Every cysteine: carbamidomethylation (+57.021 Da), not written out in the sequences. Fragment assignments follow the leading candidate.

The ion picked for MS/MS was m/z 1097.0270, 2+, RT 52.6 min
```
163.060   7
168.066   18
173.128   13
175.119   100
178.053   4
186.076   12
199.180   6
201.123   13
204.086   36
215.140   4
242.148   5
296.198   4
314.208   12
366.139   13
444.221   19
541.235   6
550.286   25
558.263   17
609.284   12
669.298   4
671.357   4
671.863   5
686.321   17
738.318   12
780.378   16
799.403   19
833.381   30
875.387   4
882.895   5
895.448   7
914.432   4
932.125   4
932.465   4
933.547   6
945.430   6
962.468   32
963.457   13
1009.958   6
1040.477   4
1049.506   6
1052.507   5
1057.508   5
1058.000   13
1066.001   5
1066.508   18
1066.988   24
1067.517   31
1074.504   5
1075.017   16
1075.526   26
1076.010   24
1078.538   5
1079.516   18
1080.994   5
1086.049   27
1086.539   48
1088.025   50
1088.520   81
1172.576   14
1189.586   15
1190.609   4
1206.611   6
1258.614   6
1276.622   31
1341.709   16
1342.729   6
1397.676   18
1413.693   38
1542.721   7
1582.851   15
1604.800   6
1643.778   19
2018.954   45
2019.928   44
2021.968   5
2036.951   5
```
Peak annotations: 175.119 -> y1 | 444.221 -> y4 | 558.263 -> y5 | 686.321 -> y6 | 799.403 -> y7 | 962.468 -> y8 | 1189.586 -> y10 | 1276.622 -> y11 | 1413.693 -> y12 | 1542.721 -> y13 | 1643.778 -> y14 | 1040.477 -> y18 2+ | 314.208 -> b3 | 550.286 -> b5 | 780.378 -> b7 | 2018.954 -> b18 | 1009.958 -> b18 2+ | 541.235 -> y5-NH3 | 669.298 -> y6-NH3 | 945.430 -> y8-NH3 | 1172.576 -> y10-NH3 | 1258.614 -> y11-H2O | 296.198 -> b3-H2O | 199.180 -> a2 | 1088.025 -> p-H2O 2+ | 1088.520 -> p-NH3 2+ | 173.128 -> int IS-CO | 201.123 -> int IS | 242.148 -> int LQ
Rank 1: LISVDTEHSNIYLQNGPDR + a sodium ion in place of a proton (+21.982 Da) (site open) - highly likely
Protein: Ceruloplasmin (CP, P00450); Position in protein: 44-62; Species: Homo sapiens; Observed mass: 2192.039 Da

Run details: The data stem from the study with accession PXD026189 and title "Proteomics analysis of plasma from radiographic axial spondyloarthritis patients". Taxon: Homo sapiens. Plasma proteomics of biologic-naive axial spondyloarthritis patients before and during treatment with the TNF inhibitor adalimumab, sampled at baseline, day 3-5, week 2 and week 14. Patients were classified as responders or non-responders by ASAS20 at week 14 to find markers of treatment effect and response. Plasma depleted of six abundant proteins (Hu6 affinity cartridge), short SDS-PAGE migration, single band excised, trypsin digestion, label-free LC-MS/MS on Q Exactive HF. Experimental condition: material: depleted plasma; time: baseline; treatment: none (pre-treatment); clinical group: axial spondyloarthritis, responder. Protease: trypsin. Instrument used: Q Exactive HF.